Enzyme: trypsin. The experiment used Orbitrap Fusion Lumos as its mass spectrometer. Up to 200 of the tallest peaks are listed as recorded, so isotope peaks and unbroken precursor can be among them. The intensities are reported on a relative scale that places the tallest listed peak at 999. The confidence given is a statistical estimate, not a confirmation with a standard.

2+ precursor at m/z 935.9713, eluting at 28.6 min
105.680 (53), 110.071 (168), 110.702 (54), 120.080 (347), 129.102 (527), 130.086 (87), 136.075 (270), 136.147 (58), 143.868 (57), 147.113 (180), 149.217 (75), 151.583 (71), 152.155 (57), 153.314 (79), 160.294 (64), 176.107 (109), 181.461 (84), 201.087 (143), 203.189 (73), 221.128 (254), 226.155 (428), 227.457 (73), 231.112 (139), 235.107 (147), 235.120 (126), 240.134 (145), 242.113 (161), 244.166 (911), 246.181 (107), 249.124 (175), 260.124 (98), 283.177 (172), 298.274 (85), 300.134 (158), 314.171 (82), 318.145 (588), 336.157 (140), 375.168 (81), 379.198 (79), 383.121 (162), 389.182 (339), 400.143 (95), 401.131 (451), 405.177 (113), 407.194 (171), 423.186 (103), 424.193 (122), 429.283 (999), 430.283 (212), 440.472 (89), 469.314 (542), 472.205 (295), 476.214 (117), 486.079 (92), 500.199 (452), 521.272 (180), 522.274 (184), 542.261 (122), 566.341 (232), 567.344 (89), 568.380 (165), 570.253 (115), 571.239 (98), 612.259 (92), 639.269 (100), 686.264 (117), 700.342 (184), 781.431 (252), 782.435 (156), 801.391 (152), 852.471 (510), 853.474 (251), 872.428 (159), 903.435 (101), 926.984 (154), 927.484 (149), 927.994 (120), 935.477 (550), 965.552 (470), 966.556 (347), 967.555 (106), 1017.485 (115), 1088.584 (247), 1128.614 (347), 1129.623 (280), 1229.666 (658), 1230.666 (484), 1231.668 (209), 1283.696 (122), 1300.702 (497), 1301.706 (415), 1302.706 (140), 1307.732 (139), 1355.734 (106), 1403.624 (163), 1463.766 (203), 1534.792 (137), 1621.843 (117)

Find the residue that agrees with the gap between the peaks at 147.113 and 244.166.
Spacing 97.053 -> proline (P), residue mass 97.053.

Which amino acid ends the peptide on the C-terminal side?
Lysine, written K.

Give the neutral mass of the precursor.
The value is 1869.928 Da, the product of (m/z − 1.00728) and 2.

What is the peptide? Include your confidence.
(-17.03)-QSSDVADIDM(+15.99)NKVPKPK
Confidence in the match: 90%

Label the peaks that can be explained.
244.17: y2
469.31: y4
129.10: y1-H2O
1300.70: y11
500.20: b5
401.13: b4
226.16: y2-H2O
1301.71: y11+i
472.21: a5
147.11: y1
568.38: y5
383.12: b4-H2O
1302.71: y11+2i
1307.73: y12-CH4SO
686.26: b7
571.24: b6
130.09: y1-NH3
Likely also present: FTSAYATYIASQHPGKK [z=2] - b2 249.12, b3 336.16, b4 407.19, y4 429.28, y5 566.34, b5 570.25, y7 781.43, y8 852.47, y9 965.55, y10 1128.61, y11 1229.67, y13 1463.77, y15 1621.84